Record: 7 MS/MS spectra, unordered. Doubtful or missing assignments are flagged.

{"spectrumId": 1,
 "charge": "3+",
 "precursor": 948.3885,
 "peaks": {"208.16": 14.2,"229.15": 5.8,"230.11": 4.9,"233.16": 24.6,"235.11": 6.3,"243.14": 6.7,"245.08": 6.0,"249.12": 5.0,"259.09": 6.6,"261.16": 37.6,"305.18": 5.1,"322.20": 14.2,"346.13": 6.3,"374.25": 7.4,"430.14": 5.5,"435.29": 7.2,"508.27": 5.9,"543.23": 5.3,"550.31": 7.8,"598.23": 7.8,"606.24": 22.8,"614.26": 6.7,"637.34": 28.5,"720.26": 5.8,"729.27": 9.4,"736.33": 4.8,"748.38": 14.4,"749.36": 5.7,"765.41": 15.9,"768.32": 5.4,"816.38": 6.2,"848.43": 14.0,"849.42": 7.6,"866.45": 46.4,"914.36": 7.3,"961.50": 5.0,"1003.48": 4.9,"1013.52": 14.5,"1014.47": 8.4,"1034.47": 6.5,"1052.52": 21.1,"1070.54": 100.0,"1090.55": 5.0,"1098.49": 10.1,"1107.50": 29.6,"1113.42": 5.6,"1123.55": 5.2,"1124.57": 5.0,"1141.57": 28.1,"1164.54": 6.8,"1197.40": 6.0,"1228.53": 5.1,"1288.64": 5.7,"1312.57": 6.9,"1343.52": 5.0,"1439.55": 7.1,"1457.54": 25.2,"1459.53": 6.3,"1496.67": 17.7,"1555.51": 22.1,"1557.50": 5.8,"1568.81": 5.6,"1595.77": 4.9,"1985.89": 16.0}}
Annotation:
208.16 y2+ +GK[Label:2H(4)]
322.20 y3+ +N
435.29 y4+ +L
550.31 y5+ +D
637.34 y6+ +S
765.41 y7+ +Q
866.45 y8+ +T
1013.52 y9+ +F
1070.54 y10+ +G
1141.57 y11+ +A
1288.64 y12+ +F
1113.42 y19++
261.16 b2+ +IF
374.25 b3+ +I
914.36 b7+
1555.51 b12+
305.18 y3-NH3+
748.38 y7-NH3+
848.43 y8-H2O+
849.42 y8-NH3+
1052.52 y10-H2O+
1123.55 y11-H2O+
1124.57 y11-NH3+
816.38 b7-H3PO4+
1457.54 b12-H3PO4+
233.16 a2+
230.11 internal-TQ
243.14 internal-IE
245.08 internal-ED
249.12 internal-FT
346.13 internal-TED
Rank 1: IFIEDT[Phospho]DS[Phospho]ETEDFAGFTQSDLNGK[Label:2H(4)]
Confidence: 0.45
Alternative assignments: IFIEDT[Phospho]DSET[Phospho]EDFAGFTQSDLNGK[Label:2H(4)] (0.40); IFIEDTDS[Phospho]ET[Phospho]EDFAGFTQSDLNGK[Label:2H(4)] (0.10)
Too few site-determining ions to place the modification firmly.
Source protein: Cell division cycle-associated 7-like protein (CDCA7L, Q96GN5)

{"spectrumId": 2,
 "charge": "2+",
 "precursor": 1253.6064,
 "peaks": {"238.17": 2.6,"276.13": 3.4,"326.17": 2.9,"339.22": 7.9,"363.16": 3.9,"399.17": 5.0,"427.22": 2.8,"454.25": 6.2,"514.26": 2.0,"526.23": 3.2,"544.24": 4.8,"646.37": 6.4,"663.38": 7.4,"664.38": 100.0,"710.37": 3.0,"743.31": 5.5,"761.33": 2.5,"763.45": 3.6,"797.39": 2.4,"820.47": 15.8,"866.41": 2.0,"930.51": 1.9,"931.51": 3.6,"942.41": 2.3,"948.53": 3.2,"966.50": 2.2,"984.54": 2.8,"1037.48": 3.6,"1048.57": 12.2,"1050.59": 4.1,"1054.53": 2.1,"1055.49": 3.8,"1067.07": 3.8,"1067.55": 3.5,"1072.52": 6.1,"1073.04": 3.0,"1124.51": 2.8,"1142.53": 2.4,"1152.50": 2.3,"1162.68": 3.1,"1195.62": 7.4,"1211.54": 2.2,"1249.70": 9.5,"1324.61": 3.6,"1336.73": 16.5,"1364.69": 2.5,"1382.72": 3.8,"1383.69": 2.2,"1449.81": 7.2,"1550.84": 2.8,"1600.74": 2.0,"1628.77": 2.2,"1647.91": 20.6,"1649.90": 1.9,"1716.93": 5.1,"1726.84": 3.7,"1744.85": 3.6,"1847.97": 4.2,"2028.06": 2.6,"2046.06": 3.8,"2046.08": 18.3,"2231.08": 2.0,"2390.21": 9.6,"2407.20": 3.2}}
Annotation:
238.17 y2+ +SK[Label:2H(4)]
339.22 y3+ +T
454.25 y4+ +D
664.38 y6+ +PL
763.45 y7+ +V
820.47 y8+ +G
948.53 y9+ +Q
1162.68 y11+ +IT
1249.70 y12+ +S
1336.73 y13+ +S
1449.81 y14+ +L
1550.84 y15+ +T
1647.91 y16+ +P
1072.52 y20++
2231.08 y21+ +S
276.13 b2+ +QF
363.16 b3+ +S
646.37 y6-H2O+
930.51 y9-H2O+
931.51 y9-NH3+
1716.93 y17-H3PO4+
1847.97 y18-H3PO4+
2046.06 y20-H3PO4+
1067.07 y21-H3PO4++
544.24 b5-NH3+
761.33 b7-H3PO4+
1744.85 b17-H3PO4+
326.17 internal-PLD
427.22 internal-PLDT
Rank 1: QFSPTMS[Phospho]PTLSSITQGVPLDTSK[Label:2H(4)]
Confidence: 0.99
PTMs: phosphorylation on S7 and a SILAC label on K23; Elemental formula: C105H169[2H]4N26O40PS; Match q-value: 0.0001; Source protein: CREB-regulated transcription coactivator 2 (CRTC2, Q53ET0)

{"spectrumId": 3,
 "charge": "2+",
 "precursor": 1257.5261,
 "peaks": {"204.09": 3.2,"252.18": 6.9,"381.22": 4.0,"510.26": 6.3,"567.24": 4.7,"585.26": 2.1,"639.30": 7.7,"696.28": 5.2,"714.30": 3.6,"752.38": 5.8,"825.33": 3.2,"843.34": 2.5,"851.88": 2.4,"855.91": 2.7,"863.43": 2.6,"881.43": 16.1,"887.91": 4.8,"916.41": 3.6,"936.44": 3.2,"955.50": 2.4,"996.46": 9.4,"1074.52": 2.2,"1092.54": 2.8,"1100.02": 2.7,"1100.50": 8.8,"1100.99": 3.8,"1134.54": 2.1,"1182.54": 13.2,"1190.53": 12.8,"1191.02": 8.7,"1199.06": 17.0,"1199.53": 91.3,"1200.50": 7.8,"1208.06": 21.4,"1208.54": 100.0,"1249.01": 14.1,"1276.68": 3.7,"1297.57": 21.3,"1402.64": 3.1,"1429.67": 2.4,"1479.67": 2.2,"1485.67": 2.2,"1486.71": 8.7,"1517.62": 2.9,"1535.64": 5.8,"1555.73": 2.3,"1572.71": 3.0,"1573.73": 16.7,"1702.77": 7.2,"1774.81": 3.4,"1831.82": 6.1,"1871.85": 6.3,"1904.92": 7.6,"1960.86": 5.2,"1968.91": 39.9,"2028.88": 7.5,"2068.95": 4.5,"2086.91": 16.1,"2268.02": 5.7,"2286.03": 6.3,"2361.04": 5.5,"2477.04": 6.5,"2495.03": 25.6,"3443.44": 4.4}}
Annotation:
252.18 y2+ +AR[Label:13C(6)]
381.22 y3+ +E
510.26 y4+ +E
639.30 y5+ +E
752.38 y6+ +L
881.43 y7+ +E
996.46 y8+ +D
1182.54 y9+ +W
1297.57 y10+ +D
1429.67 y11+ +K[Label:2H(4)]
1486.71 y12+ +G
1573.73 y13+ +S
1702.77 y14+ +E
851.88 y14++
1831.82 y15+ +E
916.41 y15++
1960.86 y16+ +E
863.43 y7-H2O+
1555.73 y13-H2O+
2086.91 y18-H3PO4+
1100.50 y19-H3PO4++
585.26 b6-H3PO4+
714.30 b7-H3PO4+
843.34 b8-H3PO4+
1535.64 b14-H3PO4+
1208.54 prec-H3PO4++
1249.01 prec-NH3++
Rank 1: ESLGS[Phospho]EEESGK[Label:2H(4)]DWDELEEEAR[Label:13C(6)]
Confidence: 0.90
Alternative assignments: ES[Phospho]LGSEEESGK[Label:2H(4)]DWDELEEEAR[Label:13C(6)] (0.10)
Too few site-determining ions to place the modification firmly.
PTMs: phosphorylation on S5, a SILAC label on K11 and a heavy SILAC label on R21; Elemental formula: C93[13C]6H147[2H]4N26O48P; Source protein: FACT complex subunit SPT16 (SUPT16H, Q9Y5B9)

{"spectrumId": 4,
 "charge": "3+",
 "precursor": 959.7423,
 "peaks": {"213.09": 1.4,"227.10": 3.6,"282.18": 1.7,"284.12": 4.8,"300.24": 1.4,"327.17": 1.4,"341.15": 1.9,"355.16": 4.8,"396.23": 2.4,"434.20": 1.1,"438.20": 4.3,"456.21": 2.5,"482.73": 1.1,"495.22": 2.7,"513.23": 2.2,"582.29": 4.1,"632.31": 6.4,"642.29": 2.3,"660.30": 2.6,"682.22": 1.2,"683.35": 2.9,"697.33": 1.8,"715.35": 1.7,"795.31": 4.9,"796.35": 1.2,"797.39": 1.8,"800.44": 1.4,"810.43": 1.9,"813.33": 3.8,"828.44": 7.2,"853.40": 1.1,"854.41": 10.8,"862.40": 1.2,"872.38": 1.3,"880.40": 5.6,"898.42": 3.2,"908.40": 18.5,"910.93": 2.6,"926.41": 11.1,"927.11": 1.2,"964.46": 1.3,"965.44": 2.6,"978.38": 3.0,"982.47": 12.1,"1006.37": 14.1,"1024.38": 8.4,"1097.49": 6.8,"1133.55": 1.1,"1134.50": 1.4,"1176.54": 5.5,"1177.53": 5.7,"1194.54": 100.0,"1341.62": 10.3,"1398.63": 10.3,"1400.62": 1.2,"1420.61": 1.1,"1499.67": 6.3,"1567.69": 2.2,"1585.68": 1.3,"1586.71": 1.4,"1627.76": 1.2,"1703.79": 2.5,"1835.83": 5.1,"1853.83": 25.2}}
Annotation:
282.18 y2+ +TR[Label:13C(6)]
396.23 y3+ +N
582.29 y5+ +GE
683.35 y6+ +T
797.39 y7+ +N
854.41 y8+ +G
982.47 y9+ +Q
1097.49 y10+ +D
1194.54 y11+ +P
1341.62 y12+ +F
1398.63 y13+ +G
1499.67 y14+ +T
1627.76 y16+ +GA
1853.83 y18+ +PE
1024.38 b8+
964.46 y9-H2O+
965.44 y9-NH3+
482.73 y9-H2O++
1176.54 y11-H2O+
1177.53 y11-NH3+
1835.83 y18-H2O+
813.33 b7-H3PO4+
926.41 b8-H3PO4+
1006.37 b8-H2O+
1585.68 b15-H3PO4+
213.09 internal-PD
227.10 internal-PE
284.12 internal-PEG
341.15 internal-PDQ
355.16 internal-PEGA
456.21 internal-PEGAT
513.23 internal-PEGATG
Rank 1: EDS[Phospho]R[Label:13C(6)]GS[Phospho]LIPEGATGFPDQGNTGENTR[Label:13C(6)]
Confidence: 0.99
PTMs: phosphorylation on S3, a heavy SILAC label on R4, phosphorylation on S6 and a heavy SILAC label on R26; Elemental formula: C98[13C]12H175N35O51P2; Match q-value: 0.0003; Source protein: Dedicator of cytokinesis protein 11 (DOCK11, Q5JSL3)

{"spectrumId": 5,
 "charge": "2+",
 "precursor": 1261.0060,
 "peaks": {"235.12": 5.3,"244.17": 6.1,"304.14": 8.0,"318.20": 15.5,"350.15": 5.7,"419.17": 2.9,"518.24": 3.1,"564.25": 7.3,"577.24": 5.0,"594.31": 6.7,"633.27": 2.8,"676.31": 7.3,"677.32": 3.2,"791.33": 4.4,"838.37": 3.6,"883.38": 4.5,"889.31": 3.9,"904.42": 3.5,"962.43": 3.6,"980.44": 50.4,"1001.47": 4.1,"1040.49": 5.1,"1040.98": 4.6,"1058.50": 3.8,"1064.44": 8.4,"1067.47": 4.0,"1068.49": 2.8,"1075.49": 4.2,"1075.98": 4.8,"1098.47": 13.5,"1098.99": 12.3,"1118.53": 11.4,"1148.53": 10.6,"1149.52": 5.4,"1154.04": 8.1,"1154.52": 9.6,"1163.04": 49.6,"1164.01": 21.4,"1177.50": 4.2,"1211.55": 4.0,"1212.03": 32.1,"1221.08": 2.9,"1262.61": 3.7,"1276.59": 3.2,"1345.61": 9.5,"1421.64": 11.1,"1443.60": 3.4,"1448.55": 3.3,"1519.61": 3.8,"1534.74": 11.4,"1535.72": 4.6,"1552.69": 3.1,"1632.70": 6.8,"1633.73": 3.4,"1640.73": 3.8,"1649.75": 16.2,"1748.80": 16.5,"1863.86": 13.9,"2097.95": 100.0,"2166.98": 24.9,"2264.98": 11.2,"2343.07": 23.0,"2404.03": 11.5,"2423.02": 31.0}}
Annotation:
318.20 y2+ +HR[Label:13C(6)]
594.31 y4+ +FE
883.38 y6+ +C[Carbamidomethyl]E
980.44 y7+ +P
1519.61 y11+
1632.70 y12+ +L
1098.47 y17++
1177.50 y19++ +AS
889.31 b8+
962.43 y7-H2O+
1148.53 y9-H3PO4+
1421.64 y11-H3PO4+
1534.74 y12-H3PO4+
1649.75 y13-H3PO4+
1748.80 y14-H3PO4+
1863.86 y15-H3PO4+
2097.95 y17-H3PO4+
2264.98 y18-H2O+
577.24 b6-H3PO4+
676.31 b7-H3PO4+
791.33 b8-H3PO4+
904.42 b9-H3PO4+
1064.44 b10-H3PO4+
1276.59 b12-H3PO4+
1443.60 b13-H3PO4+
1212.03 prec-H3PO4++
235.12 internal-PH
350.15 internal-PHD
564.25 internal-PHDVD
677.32 internal-PHDVDL
Rank 1: S[Phospho]ASPHDVDLC[Carbamidomethyl]LVS[Phospho]PC[Carbamidomethyl]EFEHR[Label:13C(6)]
Confidence: 0.65
Alternative assignments: SAS[Phospho]PHDVDLC[Carbamidomethyl]LVS[Phospho]PC[Carbamidomethyl]EFEHR[Label:13C(6)] (0.35)
Too few site-determining ions to place the modification firmly.
Source protein: Microtubule-associated protein 1S (MAP1S, Q66K74)

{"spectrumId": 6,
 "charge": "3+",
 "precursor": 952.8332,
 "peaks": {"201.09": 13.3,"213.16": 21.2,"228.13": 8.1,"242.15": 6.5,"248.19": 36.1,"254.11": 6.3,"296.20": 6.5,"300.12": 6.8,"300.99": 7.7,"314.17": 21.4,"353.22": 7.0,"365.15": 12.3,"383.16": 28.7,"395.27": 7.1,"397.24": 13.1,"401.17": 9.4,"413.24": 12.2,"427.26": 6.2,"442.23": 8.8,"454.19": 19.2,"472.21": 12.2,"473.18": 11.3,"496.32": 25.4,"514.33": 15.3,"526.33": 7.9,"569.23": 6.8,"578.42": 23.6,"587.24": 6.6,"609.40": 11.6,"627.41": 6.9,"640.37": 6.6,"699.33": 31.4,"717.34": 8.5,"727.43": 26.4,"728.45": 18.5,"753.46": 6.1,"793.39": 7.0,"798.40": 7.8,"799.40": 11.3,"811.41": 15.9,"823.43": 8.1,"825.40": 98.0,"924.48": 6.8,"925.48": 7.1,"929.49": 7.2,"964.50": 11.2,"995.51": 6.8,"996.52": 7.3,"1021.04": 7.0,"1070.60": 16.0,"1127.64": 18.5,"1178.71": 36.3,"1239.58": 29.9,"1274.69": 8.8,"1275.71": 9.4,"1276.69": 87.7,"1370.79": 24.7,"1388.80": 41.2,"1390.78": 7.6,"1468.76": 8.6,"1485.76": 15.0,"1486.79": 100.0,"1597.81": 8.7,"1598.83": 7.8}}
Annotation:
248.19 y2+ +PK[Label:2H(4)]
578.42 y5+ +PTK[Label:2H(4)]
1070.60 y9+
1127.64 y10+ +G
1274.69 y11+ +F
1486.79 y13+ +PD
964.50 y17++
1021.04 y18++ +L
717.34 b7+
929.49 b9+ +VL
1388.80 y13-H3PO4+
1468.76 y13-H2O+
1597.81 y14-NH3+
799.40 y14-NH3++
300.12 b3-H2O+
401.17 b4-H2O+
472.21 b5-H2O+
587.24 b6-NH3+
699.33 b7-H2O+
798.40 b8-H2O+
314.17 internal-LAE
413.24 internal-VLAE
427.26 internal-LAEI
442.23 internal-AEIQ
Rank 1: ESTTANIVLAEIQPDFGPLTT[Phospho]PTK[Label:2H(4)]PK[Label:2H(4)]
Confidence: 0.65
Alternative assignments: ESTTANIVLAEIQPDFGPLT[Phospho]TPTK[Label:2H(4)]PK[Label:2H(4)] (0.25)
Too few site-determining ions to place the modification firmly.
Source protein: Transcription factor E2F8 (E2F8, A0AVK6)

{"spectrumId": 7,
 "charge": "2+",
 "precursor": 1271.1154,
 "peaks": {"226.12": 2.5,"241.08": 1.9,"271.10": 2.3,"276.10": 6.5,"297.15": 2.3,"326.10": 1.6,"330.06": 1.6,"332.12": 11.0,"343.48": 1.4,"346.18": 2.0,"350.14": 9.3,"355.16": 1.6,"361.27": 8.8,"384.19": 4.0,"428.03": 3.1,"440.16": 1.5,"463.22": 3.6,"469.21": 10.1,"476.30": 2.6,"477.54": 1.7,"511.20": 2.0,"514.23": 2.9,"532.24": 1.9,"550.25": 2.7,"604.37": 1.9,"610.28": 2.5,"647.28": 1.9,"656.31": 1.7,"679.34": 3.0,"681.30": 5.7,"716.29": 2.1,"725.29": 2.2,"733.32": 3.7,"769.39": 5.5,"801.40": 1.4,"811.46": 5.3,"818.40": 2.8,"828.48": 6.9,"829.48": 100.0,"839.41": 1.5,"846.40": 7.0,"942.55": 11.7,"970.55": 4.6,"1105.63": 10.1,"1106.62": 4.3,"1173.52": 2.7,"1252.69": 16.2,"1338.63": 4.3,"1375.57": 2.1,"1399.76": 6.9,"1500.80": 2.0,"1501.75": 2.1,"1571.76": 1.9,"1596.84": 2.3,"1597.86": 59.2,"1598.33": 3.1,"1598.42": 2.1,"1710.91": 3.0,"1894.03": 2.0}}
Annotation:
361.27 y3+ +PLK[Label:2H(4)]
476.30 y4+ +D
604.37 y5+ +Q
829.48 y7+ +PQ
942.55 y8+ +I
1105.63 y9+ +Y
1252.69 y10+ +F
1399.76 y11+ +F
1500.80 y12+ +T
1597.86 y13+ +P
350.14 b3+ +DSF
463.22 b4+ +I
550.25 b5+ +S
811.46 y7-H2O+
1894.03 y16-H3PO4+
332.12 b3-H2O+
532.24 b5-H2O+
647.28 b6-NH3+
733.32 b7-H3PO4+
846.40 b8-H3PO4+
1338.63 b12-H3PO4+
226.12 internal-PQ
346.18 internal-PTF
469.21 internal-PQQD
656.31 internal-PTFFY
769.39 internal-PTFFYI
Rank 1: DSFISNS[Phospho]LPTFFYIPQQDPLK[Label:2H(4)]
Confidence: 0.95
PTMs: phosphorylation on S7 and a SILAC label on K21; Elemental formula: C116H166[2H]4N25O37P; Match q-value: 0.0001; Source protein: Unconventional myosin-IXa (MYO9A, B2RTY4)

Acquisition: The biological source of the sample is Homo sapiens. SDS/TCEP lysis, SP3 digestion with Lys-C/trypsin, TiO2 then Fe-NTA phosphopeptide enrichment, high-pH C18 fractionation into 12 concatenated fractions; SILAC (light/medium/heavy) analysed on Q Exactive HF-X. enzyme=trypsin. The measurements were made on Q Exactive HF-X. These are deconvoluted peaks, so an ion of higher charge, the precursor included, can appear at its 1+ m/z.